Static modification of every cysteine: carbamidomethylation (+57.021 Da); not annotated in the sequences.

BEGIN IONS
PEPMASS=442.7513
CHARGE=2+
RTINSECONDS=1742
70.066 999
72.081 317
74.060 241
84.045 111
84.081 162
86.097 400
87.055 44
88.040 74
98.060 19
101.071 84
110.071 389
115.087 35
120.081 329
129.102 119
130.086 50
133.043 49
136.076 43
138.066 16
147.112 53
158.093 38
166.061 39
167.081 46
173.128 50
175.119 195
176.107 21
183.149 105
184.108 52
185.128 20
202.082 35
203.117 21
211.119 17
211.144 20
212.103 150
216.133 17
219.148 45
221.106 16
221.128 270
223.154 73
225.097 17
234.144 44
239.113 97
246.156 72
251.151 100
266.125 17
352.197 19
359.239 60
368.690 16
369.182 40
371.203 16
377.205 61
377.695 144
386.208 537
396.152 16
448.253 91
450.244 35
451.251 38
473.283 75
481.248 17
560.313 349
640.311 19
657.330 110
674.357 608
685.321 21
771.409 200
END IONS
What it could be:
  LPNSNLAR (0.99)
Chemical formula: C37H65N13O12 | Calculated mass: 883.4876 Da | Error: +0.5 ppm | Share of listed intensity explained: 56% | Cleavages seen: 7 of 7 | Protein match: OCIA domain-containing protein (MEDL_19225, A0A8S3R6L1) | Organism: Mytilus edulis
Peak annotations:
immonium P	70.066
y6	674.357
y7++	386.208
immonium L/I	86.097
y5	560.313
y7	771.409
y1	175.119
internal-PN	212.103
y7-NH3++	377.695
y6-NH3	657.330
a2	183.149
y4	473.283
y2	246.156
y7-H2O++	377.205
y3	359.239
internal-PN-CO	184.108
immonium N	87.055
y1-NH3	158.093
internal-NS	202.082
internal-LA	185.128
b2	211.144

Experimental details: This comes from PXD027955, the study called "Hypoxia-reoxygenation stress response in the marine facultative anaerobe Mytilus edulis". organism=Mytilus edulis. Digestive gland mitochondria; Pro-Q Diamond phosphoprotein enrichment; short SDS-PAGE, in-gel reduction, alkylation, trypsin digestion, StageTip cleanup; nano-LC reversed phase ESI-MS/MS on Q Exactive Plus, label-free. The sample: material: digestive gland mitochondria; extract: phosphoprotein enrichment; treatment: hypoxia-reoxygenation (10 min anoxia, 15 min reoxygenation). Digestion enzyme: trypsin.